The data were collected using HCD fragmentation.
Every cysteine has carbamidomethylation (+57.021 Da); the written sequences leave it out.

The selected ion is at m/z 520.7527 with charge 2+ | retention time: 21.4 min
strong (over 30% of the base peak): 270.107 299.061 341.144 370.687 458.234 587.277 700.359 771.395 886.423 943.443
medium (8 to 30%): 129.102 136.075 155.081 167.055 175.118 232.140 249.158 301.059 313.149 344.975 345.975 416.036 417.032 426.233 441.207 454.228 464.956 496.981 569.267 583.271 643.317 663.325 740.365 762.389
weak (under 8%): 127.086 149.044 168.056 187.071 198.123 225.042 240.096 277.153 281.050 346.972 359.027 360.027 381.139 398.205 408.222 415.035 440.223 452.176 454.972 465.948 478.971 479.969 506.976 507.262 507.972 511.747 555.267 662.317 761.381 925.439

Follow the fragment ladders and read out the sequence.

Precursor (2+) at m/z 520.7527: neutral mass 1039.491 Da.

The y series is read from the C-terminus and starts from water plus a proton (19.018):
y1 175.118: +156.100 = R
y2 232.140: +57.022 = G
y4 458.234: +226.094 = possibly E + P (order not shown)
y5 587.277: +129.043 = E
y6 700.359: +113.082 = L/I
y7 771.395: +71.036 = A
y8 886.423: +115.028 = D
y9 943.443: +57.020 = G
Subtracting the last y ion from MH+: 97.06 = P

Take a proton (1.007) as the start and read the b series from the N-terminus:
b2 155.081: +154.074 = possibly G + P (order not shown)
b3 270.107: +115.026 = D
b4 341.144: +71.037 = A
b5 454.228: +113.084 = L/I
b6 583.271: +129.043 = E

Together the steps give PGDALE<226.094>GR, with each open stretch written as its mass. Each L may be isoleucine.

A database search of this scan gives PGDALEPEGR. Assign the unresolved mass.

226.094: PE, 226.095 by calculation
The whole peptide comes to 1039.493 Da, against 1039.491 measured.

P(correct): 0.99
Peaks accounted for:
ion	m/z
a2	127.09
b2	155.08
y1	175.12
int(DA)	187.07
y2	232.14
b3	270.11
a4	313.15
b4	341.14
a5	426.23
y4-18	440.22
y4-17	441.21
b5	454.23
y4	458.23
precursor-18^2+	511.75
y5-18	569.27
b6	583.27
y5	587.28
b7-18	662.32
y6	700.36
y7	771.40
y8	886.42
y9-18	925.44
y9	943.44